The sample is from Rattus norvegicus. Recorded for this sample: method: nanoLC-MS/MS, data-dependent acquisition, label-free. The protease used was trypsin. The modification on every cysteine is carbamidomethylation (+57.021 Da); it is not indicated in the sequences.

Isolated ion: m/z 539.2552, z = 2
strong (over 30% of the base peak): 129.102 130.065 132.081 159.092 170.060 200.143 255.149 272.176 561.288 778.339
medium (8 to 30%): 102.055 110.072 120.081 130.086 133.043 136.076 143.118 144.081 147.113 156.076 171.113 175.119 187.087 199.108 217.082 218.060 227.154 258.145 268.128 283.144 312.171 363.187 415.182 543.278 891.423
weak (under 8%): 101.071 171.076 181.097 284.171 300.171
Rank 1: WLGCPTSEK (confident, 99%)
Formula: C47H72N12O15S
Theoretical neutral mass: 1076.4961 Da
Precursor error: -0.2 ppm
Explained intensity: 48%
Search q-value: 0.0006
Neutral mass: 1076.496 Da
Peptide ends: one end was not made by the enzyme
Residues the ladder does not order: G3-C4, P5-T6, S7-E8
Interpreted peaks:
m/z 102.055: E immonium
m/z 129.102: y1-H2O+
m/z 130.086: y1-NH3+
m/z 133.043: C(cam) immonium
m/z 147.113: y1+
m/z 159.092: W immonium
m/z 258.145: y2-H2O+
m/z 272.176: a2+
m/z 300.171: b2+
m/z 363.187: y3+
m/z 415.182: internal PTSE
m/z 543.278: y5-H2O+
m/z 561.288: y5+
m/z 778.339: y7+
m/z 891.423: y8+